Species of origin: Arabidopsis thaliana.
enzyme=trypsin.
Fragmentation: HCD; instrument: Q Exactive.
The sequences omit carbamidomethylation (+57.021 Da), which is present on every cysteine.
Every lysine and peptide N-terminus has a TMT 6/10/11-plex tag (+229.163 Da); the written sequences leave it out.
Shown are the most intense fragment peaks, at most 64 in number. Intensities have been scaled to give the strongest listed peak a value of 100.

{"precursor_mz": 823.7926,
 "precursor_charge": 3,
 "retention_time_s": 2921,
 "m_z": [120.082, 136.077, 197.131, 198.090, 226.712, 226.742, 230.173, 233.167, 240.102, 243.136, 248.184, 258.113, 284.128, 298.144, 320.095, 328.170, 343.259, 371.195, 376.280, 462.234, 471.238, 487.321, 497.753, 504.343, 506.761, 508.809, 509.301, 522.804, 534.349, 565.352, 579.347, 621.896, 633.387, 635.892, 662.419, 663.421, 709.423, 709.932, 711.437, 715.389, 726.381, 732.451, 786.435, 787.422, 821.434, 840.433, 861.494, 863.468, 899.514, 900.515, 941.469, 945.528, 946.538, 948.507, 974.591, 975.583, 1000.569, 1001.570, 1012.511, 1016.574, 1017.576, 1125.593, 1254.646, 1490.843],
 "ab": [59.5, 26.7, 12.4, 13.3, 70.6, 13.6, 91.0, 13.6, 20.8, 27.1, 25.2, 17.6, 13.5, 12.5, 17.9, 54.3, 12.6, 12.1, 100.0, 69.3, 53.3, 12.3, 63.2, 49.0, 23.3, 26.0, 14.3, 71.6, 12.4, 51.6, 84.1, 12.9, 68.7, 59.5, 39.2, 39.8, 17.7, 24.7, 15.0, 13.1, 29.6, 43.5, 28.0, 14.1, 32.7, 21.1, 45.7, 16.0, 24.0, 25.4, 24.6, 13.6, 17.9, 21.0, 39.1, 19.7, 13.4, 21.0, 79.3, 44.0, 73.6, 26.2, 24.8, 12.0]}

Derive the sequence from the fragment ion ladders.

The precursor's neutral mass is 2468.356 Da, given m/z 823.7926 and charge 3+.

From a start of water plus a proton (19.018), the y ions read from the C-terminal end:
y1 376.280: +357.262 = K(+229.16)
y2 504.343: +128.063 = Q
y3 633.387: +129.044 = E
y4 732.451: +99.064 = V
y5 861.494: +129.043 = E
y6 974.591: +113.097 = L/I
From the last y ion up to MH+: 1494.77 = a stretch of undetermined residues

Series: b; read from: N-terminus; start: a proton (1.007):
b? 726.381: +725.374 = a stretch of undetermined residues
b? 840.433: +114.052 = N
b? 941.469: +101.036 = T
b? 1012.511: +71.042 = A
b? 1125.593: +113.082 = L/I
b? 1254.646: +129.053 = E

Across the two ladders, b 1254.646 to the complement of y 974.591: 241.13 = a gap that may be L/I + Q (this step gives no order)

Sequence with mass gaps: {725.374}NTALE{241.13}LEVEQK. Read L as L or I.

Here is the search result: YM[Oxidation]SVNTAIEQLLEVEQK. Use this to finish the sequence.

- [TMT6plex]-YM[Oxidation]SV: calculated 725.362, observed 725.374
- QL: calculated 241.143, observed 241.13
Calculated mass 2468.324 Da; observed 2468.356 Da.

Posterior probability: 99%
Annotated peaks: 376.280 (y1); 504.343 (y2); 633.387 (y3); 732.451 (y4); 861.494 (y5); 974.591 (y6); 726.381 (b4); 840.433 (b5); 941.469 (b6); 1012.511 (b7); 1125.593 (b8); 1254.646 (b9); 487.321 (y2-NH3); 948.507 (b7-CH4SO); 371.195 (IEQ internal); 136.077 (imm(Y)); 230.173 (tag ion); 975.583 (y6 13C)